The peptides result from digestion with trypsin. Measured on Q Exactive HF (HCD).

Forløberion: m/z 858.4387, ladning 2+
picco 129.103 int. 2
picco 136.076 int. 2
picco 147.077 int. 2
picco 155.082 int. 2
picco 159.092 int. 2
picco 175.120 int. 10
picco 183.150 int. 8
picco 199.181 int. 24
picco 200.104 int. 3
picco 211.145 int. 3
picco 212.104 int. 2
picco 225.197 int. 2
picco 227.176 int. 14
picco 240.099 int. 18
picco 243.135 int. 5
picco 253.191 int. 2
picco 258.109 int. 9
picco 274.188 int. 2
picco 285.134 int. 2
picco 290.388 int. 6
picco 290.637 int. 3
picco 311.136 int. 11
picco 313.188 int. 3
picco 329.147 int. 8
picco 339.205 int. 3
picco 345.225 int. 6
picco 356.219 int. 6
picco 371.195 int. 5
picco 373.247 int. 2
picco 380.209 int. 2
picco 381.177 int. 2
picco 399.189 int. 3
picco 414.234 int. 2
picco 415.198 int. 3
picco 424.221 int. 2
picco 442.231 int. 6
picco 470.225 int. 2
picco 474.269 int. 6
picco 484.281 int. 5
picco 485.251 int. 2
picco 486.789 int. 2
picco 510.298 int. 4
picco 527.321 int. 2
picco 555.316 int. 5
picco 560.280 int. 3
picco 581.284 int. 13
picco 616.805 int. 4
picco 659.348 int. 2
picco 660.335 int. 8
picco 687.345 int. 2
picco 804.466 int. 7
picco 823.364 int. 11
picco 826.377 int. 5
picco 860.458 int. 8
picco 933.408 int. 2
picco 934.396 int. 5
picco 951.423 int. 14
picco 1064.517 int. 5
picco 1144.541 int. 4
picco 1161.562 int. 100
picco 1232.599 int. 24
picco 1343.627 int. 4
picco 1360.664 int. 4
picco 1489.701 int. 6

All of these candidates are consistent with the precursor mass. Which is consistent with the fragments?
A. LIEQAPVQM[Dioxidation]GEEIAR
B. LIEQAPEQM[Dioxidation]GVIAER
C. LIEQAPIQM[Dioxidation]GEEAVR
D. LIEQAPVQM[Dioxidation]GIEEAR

Candidate C.

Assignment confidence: 0.90
Marked peaks: 1161.562 y10; 199.181 a2; 1232.599 y11; 240.099 int(EQ-H2O); 227.176 b2; 951.423 y8; 581.284 y10 2+; 311.136 int(EQA-H2O); 823.364 y7; 175.120 y1; 258.109 int(EQ); 660.335 y6; 329.147 int(EQA); 183.150 int(PI-CO); 442.231 int(IEQA); 345.225 y3; 474.269 y4; 1489.701 y13; 356.219 b3; 555.316 b5; 371.195 int(IEQ); 934.396 y8-NH3; 243.135 int(IE); 1064.517 y9; 484.281 b4; 616.805 y11 2+; 1360.664 y12; 1144.541 y10-NH3; 1343.627 y12-NH3; 200.104 int(QA); 339.205 int(PIQ); 211.145 int(PI); 527.321 a5; 274.188 y2; 933.408 y8-H2O